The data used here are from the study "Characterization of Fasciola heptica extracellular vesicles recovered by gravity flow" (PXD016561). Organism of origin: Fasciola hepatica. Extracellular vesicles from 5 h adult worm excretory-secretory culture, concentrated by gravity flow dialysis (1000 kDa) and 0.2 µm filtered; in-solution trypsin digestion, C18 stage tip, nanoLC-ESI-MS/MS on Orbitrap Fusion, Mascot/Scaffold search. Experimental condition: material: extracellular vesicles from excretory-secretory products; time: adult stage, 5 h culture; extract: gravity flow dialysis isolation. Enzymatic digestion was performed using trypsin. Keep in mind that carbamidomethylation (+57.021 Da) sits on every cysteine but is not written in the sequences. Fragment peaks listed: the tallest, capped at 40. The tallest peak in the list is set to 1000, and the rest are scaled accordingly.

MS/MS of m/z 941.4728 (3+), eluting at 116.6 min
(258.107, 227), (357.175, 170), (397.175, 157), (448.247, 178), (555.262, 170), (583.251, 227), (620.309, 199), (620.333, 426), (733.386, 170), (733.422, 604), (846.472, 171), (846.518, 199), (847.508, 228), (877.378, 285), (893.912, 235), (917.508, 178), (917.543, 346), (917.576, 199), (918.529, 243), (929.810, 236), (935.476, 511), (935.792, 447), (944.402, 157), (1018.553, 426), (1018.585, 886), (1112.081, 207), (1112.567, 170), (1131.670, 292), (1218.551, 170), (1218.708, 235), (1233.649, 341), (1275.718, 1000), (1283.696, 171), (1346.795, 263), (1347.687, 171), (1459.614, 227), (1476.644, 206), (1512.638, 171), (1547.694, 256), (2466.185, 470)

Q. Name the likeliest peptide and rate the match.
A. QEVGWFDRSENQAGSLTALLATEATK
Estimated confidence: 0.99

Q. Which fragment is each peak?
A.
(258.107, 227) b2, (357.175, 170) b3, (397.175, 157) b4-NH3, (448.247, 178) y4, (555.262, 170) n/a, (583.251, 227) b5-NH3, (620.309, 199) n/a, (620.333, 426) y6, (733.386, 170) n/a, (733.422, 604) y7, (846.472, 171) n/a, (846.518, 199) n/a, (847.508, 228) n/a, (877.378, 285) n/a, (893.912, 235) b16-H2O++, (917.508, 178) n/a, (917.543, 346) y9, (917.576, 199) n/a, (918.529, 243) n/a, (929.810, 236) n/a, (935.476, 511) p-H2O+++, (935.792, 447) p-NH3+++, (944.402, 157) n/a, (1018.553, 426) n/a, (1018.585, 886) y10, (1112.081, 207) y21++, (1112.567, 170) n/a, (1131.670, 292) y11, (1218.551, 170) n/a, (1218.708, 235) y12, (1233.649, 341) y23++, (1275.718, 1000) y13, (1283.696, 171) n/a, (1346.795, 263) n/a, (1347.687, 171) y25++, (1459.614, 227) b12-NH3, (1476.644, 206) b12, (1512.638, 171) n/a, (1547.694, 256) b13, (2466.185, 470) y23

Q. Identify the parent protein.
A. ATP-binding cassette sub-family B member (D915_001064, A0A4E0RJ38), residues 517 to 542.